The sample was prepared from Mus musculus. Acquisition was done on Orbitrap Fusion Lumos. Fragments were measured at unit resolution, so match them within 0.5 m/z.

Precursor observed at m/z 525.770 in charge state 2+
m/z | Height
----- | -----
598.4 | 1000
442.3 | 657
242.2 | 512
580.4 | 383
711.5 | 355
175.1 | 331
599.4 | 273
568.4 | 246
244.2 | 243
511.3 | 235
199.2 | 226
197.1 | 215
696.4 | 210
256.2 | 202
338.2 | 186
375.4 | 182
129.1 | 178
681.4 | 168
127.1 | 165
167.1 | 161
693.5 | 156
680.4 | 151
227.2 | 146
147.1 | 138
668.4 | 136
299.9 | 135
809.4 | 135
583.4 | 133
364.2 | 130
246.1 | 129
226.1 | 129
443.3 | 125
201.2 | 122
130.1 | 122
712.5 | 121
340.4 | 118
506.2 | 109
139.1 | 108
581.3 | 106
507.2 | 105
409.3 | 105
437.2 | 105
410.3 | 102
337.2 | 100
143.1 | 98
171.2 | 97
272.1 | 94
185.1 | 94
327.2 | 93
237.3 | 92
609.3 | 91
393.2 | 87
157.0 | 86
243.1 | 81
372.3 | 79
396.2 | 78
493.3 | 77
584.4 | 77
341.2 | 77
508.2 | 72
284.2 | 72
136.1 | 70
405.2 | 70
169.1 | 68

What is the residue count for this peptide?
Residue count: 9.

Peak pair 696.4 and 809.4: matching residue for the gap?
The difference is 113.0, which corresponds to leucine or isoleucine (L/I), residue mass 113.1.

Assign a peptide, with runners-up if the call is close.
LQLSVAPS(ph)R
Certainty: 0.99

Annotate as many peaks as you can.
598.4 is y6-H3PO4; 442.3 is b4; 242.2 is b2; 711.5 is y7-H3PO4; 175.1 is y1; 599.4 is y6-H3PO4+i; 244.2 is y2-H3PO4; 511.3 is y5-H3PO4; 696.4 is y6; 338.2 is b3-NH3; 809.4 is y7; 443.3 is b4+i; 712.5 is y7-H3PO4+i; 337.2 is b3-H2O; 327.2 is a3; 609.3 is y5; 396.2 is y7-H2O^2; 493.3 is y4-NH3; 405.2 is y7^2

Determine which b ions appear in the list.
b2 and b4.

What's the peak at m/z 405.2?
Peak at m/z 405.2, assigned y7^2: the last 7 residues (LSVAPSR), charge 2+.